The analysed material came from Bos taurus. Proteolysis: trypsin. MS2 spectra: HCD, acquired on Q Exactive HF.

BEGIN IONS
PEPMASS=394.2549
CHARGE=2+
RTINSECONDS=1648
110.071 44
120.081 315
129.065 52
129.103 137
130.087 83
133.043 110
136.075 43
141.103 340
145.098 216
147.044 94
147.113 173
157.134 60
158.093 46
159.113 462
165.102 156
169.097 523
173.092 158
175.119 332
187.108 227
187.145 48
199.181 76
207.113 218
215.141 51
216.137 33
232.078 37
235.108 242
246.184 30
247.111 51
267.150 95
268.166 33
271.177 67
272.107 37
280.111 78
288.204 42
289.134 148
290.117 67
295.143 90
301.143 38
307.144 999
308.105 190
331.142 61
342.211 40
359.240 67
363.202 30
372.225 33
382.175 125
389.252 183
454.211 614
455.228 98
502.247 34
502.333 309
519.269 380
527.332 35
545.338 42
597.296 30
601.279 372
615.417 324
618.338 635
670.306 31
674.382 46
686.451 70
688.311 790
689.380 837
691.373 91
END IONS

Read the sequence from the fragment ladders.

The precursor m/z of 394.2549 at charge 2+ translates to a neutral mass of 786.495 Da.

y series, reading in from the C-terminus, initial value water plus a proton (19.018):
y1 175.119: +156.101 = R
y2 288.204: +113.085 = L/I
y3 389.252: +101.048 = T
y4 502.333: +113.081 = L/I
y5 615.417: +113.084 = L/I
y6 686.451: +71.034 = A
Subtract the last y ion from the whole peptide (MH+): 101.05 = T

So the match is TAIITLR, and its mass works out to 786.496 Da. These steps cannot tell L from I.

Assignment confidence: high, 98%
What each peak is:
145.098: a2
158.093: y1-NH3
173.092: b2
175.119: y1
268.166: b3-H2O
271.177: y2-NH3
288.204: y2
372.225: y3-NH3
389.252: y3
502.333: y4
615.417: y5
686.451: y6